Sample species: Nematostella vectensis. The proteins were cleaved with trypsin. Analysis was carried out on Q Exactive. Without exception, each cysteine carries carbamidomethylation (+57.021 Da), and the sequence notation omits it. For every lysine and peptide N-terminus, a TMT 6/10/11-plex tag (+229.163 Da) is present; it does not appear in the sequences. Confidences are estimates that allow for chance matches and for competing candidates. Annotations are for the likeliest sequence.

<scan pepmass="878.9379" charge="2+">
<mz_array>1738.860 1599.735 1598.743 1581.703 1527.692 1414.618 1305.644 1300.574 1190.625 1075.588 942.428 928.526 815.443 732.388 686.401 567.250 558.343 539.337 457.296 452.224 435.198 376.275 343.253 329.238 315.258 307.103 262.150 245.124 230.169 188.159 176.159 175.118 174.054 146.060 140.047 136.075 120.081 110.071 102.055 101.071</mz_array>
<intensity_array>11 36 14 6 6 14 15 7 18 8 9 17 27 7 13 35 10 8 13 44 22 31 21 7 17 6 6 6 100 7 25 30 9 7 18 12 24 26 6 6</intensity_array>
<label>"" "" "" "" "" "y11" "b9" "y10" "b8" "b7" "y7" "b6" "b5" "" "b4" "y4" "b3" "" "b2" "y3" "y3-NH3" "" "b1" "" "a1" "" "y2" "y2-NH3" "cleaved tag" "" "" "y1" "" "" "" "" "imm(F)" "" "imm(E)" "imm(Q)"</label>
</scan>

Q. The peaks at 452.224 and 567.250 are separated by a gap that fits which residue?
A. Delta = 115.026; match: aspartate (D) (residue mass 115.027).

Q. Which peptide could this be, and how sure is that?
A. LNTQELFDDW[+3.9949]SR
Match probability: 90%